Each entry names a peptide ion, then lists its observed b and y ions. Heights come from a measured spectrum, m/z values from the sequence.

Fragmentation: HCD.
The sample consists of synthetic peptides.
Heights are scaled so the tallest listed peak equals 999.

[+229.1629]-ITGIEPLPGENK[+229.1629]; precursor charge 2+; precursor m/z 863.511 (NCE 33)
773.435, 999 = y_5+
743.450, 609 = b_5+
983.572, 559 = y_7+
343.254, 420 = b_1+
614.407, 290 = b_4+
501.323, 280 = b_3+
490.319, 250 = y_2+
953.587, 250 = b_7+
444.302, 220 = b_2+
376.276, 180 = y_1+
1383.768, 140 = y_11+
1112.615, 120 = y_8+
840.503, 110 = b_6+
1282.720, 80 = y_10+
886.520, 60 = y_6+
676.383, 30 = y_4+
1225.699, 20 = y_9+
1236.704, 20 = b_10+

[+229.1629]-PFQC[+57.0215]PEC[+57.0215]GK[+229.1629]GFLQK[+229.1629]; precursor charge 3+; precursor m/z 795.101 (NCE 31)
811.460, 999 = y_10++
376.276, 815 = y_1+
955.505, 434 = y_12++
891.476, 421 = y_11++
698.413, 408 = y_8++
762.381, 408 = b_4+
602.350, 394 = b_3+
821.508, 394 = y_5+
1004.513, 381 = b_13++
781.897, 342 = b_9++
504.334, 302 = y_2+
883.942, 302 = b_11++
940.484, 263 = b_12++
988.476, 263 = b_6+
618.397, 237 = y_7++
474.291, 223 = b_2+
617.418, 210 = y_3+
1029.039, 210 = y_13++
810.407, 158 = b_10++
764.487, 118 = y_4+
1621.914, 118 = y_10+
1235.788, 79 = y_7+
1148.507, 66 = b_7+
589.887, 39 = y_6++

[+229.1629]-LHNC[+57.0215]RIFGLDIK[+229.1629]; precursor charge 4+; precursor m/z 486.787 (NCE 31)
376.276, 999 = y_1+
728.390, 829 = b_10++
614.335, 559 = b_8++
489.360, 280 = y_2+
485.929, 250 = b_10+++
604.387, 230 = y_3+
670.877, 140 = b_9++
409.892, 120 = b_8+++
455.748, 70 = b_5++
343.254, 60 = b_1+
585.824, 60 = b_7++
245.184, 40 = y_2++
480.313, 40 = b_2+
512.290, 40 = b_6++
240.660, 30 = b_2++
297.682, 30 = b_3++
390.885, 30 = b_7+++
732.913, 30 = y_10++
304.167, 20 = b_5+++
341.862, 20 = b_6+++
447.587, 20 = b_9+++
675.892, 20 = y_9++
774.492, 10 = y_5+

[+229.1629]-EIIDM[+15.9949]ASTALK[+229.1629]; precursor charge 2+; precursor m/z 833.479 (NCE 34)
359.213, 999 = b_1+
376.276, 759 = y_1+
472.297, 719 = b_2+
700.408, 649 = b_4+
585.381, 320 = b_3+
489.360, 300 = y_2+
560.397, 250 = y_3+
748.477, 210 = y_5+
819.514, 180 = y_6+
661.445, 160 = y_4+
966.549, 60 = y_7+
847.443, 40 = b_5+
1081.576, 40 = y_8+
918.480, 30 = b_6+
1194.660, 30 = y_9+
1005.512, 20 = b_7+
1177.597, 20 = b_9+
1290.681, 20 = b_10+
1106.560, 10 = b_8+
1307.744, 10 = y_10+

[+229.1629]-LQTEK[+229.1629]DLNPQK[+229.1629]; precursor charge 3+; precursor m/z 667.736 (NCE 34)
587.348, 999 = b_6++
601.387, 689 = y_3+
700.911, 639 = b_8++
701.403, 509 = b_4+
376.276, 250 = y_1+
343.254, 220 = b_1+
643.890, 220 = b_7++
715.430, 180 = y_4+
828.514, 150 = y_5+
301.197, 130 = y_3++
650.903, 130 = y_7++
829.978, 120 = y_10++
471.313, 110 = b_2+
529.834, 80 = b_5++
765.948, 80 = y_9++
504.334, 60 = y_2+
813.467, 60 = b_10++
572.361, 30 = b_3+
943.541, 30 = y_6+
749.438, 20 = b_9++
1173.688, 20 = b_6+
1400.815, 20 = b_8+
358.219, 10 = y_4++

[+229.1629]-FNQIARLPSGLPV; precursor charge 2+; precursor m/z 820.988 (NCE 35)
215.139, 999 = y_2+
713.922, 510 = b_11++
657.380, 425 = b_10++
480.285, 191 = b_6++
377.239, 170 = b_1+
619.340, 170 = b_3+
1264.737, 149 = y_12+
1426.837, 149 = b_11+
732.424, 128 = b_4+
909.552, 106 = y_9+
491.282, 85 = b_2+
762.448, 85 = b_12++
1022.636, 85 = y_10+
536.827, 64 = b_7++
628.869, 64 = b_9++
803.461, 64 = b_5+
959.562, 64 = b_6+
1313.753, 64 = b_10+
569.329, 42 = y_6+
838.515, 42 = y_8+
1150.694, 42 = y_11+
682.413, 21 = y_7+
1072.646, 21 = b_7+

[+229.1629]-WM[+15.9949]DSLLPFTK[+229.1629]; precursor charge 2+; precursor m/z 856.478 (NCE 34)
721.445, 999 = y_4+
376.276, 290 = y_1+
416.250, 280 = b_1+
678.312, 240 = b_3+
477.323, 190 = y_2+
991.512, 180 = b_6+
1034.645, 180 = y_7+
834.529, 160 = y_5+
878.428, 120 = b_5+
563.285, 60 = b_2+
765.344, 50 = b_4+
947.613, 40 = y_6+
1149.672, 40 = y_8+
624.392, 30 = y_3+
1296.707, 20 = y_9+

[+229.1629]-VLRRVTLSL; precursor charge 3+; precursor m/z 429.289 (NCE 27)
219.134, 999 = y_2+
132.102, 976 = y_1+
577.882, 363 = b_8++
377.766, 250 = b_4++
534.366, 204 = b_7++
299.716, 114 = b_3++
477.824, 91 = b_6++
427.300, 68 = b_5++
332.218, 45 = y_3+
688.435, 45 = y_6+
329.239, 23 = b_1+

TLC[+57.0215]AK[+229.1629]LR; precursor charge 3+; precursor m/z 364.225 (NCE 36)
175.119, 999 = y_1+
438.768, 819 = y_5++
358.753, 260 = y_4++
495.310, 200 = y_6++
288.203, 130 = y_2+
215.139, 100 = b_2+
323.234, 70 = y_3++